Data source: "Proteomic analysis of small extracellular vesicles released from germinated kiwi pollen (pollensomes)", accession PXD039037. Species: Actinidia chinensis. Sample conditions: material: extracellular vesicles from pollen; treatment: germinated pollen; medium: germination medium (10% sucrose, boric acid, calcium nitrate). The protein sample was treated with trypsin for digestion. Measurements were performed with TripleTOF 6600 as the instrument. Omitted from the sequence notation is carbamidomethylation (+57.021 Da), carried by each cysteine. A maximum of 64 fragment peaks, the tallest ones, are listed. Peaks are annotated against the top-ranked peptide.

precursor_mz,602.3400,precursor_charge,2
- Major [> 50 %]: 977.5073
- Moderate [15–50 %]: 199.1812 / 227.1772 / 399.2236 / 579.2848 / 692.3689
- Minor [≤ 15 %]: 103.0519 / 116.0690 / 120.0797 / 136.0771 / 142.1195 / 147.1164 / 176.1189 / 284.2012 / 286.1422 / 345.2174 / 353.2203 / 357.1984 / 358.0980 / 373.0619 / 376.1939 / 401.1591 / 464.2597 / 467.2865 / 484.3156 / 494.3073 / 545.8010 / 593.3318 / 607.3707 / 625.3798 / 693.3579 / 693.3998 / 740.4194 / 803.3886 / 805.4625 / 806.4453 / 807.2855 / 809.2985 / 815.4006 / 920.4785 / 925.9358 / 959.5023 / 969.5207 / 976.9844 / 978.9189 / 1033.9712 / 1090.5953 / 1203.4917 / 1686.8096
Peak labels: 464.2597 = y4 | 579.2848 = y5 | 692.3689 = y6 | 805.4625 = y7 | 920.4785 = y8 | 977.5073 = y9 | 1090.5953 = y10 | 545.8010 = y10++ | 227.1772 = b2 | 284.2012 = b3 | 399.2236 = b4 | 625.3798 = b6 | 740.4194 = b7 | 959.5023 = y9-H2O | 607.3707 = b6-H2O | 199.1812 = a2 | 593.3318 = parent-H2O++ | 286.1422 = internal LGD | 120.0797 = Imm-F
Plausible peptides:
1. LLGDLLDFAAR (0.99)
Chemical formula: C55H90N14O16
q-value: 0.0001
Source protein: BEACH domain-containing protein (CEY00_Acc14608, A0A2R6QSA9)
Location: 1329-1339
Species: Actinidia chinensis
Order not shown by the fragments: F8-R11